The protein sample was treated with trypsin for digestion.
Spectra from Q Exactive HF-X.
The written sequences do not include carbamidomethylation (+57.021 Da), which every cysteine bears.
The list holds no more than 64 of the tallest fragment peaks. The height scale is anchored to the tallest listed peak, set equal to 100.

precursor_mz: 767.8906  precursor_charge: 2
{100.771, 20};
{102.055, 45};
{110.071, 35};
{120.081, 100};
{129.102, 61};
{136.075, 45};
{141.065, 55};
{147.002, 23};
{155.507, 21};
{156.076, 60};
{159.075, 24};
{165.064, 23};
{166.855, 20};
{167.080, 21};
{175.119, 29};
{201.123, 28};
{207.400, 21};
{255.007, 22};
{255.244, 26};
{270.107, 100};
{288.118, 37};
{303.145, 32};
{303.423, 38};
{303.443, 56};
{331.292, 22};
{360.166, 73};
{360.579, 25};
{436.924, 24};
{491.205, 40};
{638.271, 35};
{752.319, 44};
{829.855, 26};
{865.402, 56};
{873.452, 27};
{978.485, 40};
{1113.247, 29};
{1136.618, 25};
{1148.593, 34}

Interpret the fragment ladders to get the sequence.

In neutral form, the 2+ precursor at m/z 767.8906 has a mass of 1533.767 Da.

y ladder, starting at 19.018 for water plus a proton, read from the C-terminus:
y1 156.076: +137.058 = H
y2 303.145: +147.069 = F
y3 360.166: +57.021 = G
y4 491.205: +131.039 = M
y5 638.271: +147.066 = F
y6 752.319: +114.048 = N
y7 865.402: +113.083 = L/I
y8 978.485: +113.083 = L/I
y10 1148.593: +170.108 = a gap that may be A + V, or G + L/I (this step gives no order)
Remaining mass between the last y ion and MH+: 386.18 = unidentified residues

We read the b series from the N-terminus, starting from a proton (1.007):
b2 159.075: +158.068 = a gap that may be A + S, or G + T (this step gives no order)
b3 288.118: +129.043 = E

Across the two ladders, b 288.118 to the complement of y 1148.593: 99.07 = V

These singly charged ions give only part of the sequence: (158.068 Da)EV(170.108 Da)LLNFMGFH. I and L are not distinguished.

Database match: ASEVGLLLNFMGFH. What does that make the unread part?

The gap of 158.068 is AS, calculated 158.069.
The gap of 170.108 is GL, calculated 170.106.
Its calculated mass is 1533.765 Da, and the precursor gives 1533.767.

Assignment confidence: 99%
Ions assigned: {"immonium E": 102.06, "immonium H": 110.07, "immonium F": 120.08, "b2-H2O": 141.07, "y1": 156.08, "b2": 159.08, "b3-H2O": 270.11, "b3": 288.12, "y2": 303.15, "y3": 360.17, "y4": 491.21, "y5": 638.27, "y6": 752.32, "y7": 865.40, "y8": 978.49, "y10": 1148.59}